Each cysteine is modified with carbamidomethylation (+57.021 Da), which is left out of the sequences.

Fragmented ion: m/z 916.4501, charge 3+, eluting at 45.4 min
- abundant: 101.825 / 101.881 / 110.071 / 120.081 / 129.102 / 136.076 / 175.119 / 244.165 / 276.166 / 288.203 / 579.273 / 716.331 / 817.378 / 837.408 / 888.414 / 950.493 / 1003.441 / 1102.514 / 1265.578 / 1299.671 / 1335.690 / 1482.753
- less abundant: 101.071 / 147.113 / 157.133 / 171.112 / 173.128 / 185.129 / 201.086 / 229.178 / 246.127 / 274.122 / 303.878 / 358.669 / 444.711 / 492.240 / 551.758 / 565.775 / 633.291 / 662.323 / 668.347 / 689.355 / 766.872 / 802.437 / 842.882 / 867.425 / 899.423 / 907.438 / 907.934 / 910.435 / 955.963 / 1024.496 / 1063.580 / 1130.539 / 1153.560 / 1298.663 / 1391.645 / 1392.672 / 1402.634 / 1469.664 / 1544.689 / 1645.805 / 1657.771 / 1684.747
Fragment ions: {"175.119": "y1 +R", "276.166": "y2 +T", "492.240": "y4 +SE", "579.273": "y5 +S", "716.331": "y6 +H", "358.669": "y6^2", "817.378": "y7 +T", "888.414": "y8 +A", "444.711": "y8^2", "1003.441": "y9 +D", "1102.514": "y10 +V", "551.758": "y10^2", "1265.578": "y11 +Y", "633.291": "y11^2", "1469.664": "y13 +GF", "1684.747": "y16 +SGA", "842.882": "y16^2", "899.423": "y17^2 +I", "955.963": "y18^2 +I", "1024.496": "y19^2 +H", "185.129": "b2 +LA", "837.408": "b8", "950.493": "b9 +I", "1063.580": "b10 +I", "1335.690": "b14", "668.347": "b14^2", "1482.753": "b15 +F", "1645.805": "b16 +Y", "157.133": "a2", "910.435": "parent-18^3", "201.086": "int(AE)", "110.071": "immonium H", "120.081": "immonium F", "136.076": "immonium Y"}
Plausible peptides:
1. LAEETGVHIISGAGFYVDATHSSETR | 99%
PTMs: none
Molecular formula: C119H183N33O42
Theoretical neutral mass: 2746.3198 Da
Precursor mass error: +3.1 ppm
Matched intensity: 62%
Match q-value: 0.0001
Organism: Homo sapiens
Stretches of unproven order: L1-A2, E3-V7, S11-A13, S23-E24

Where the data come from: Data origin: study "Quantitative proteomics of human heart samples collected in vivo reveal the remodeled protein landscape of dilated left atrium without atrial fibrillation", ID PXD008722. The sample was taken from Homo sapiens. Enzyme used for proteolysis: trypsin. Mass spectrometer: Q Exactive. Fragmentation method: HCD.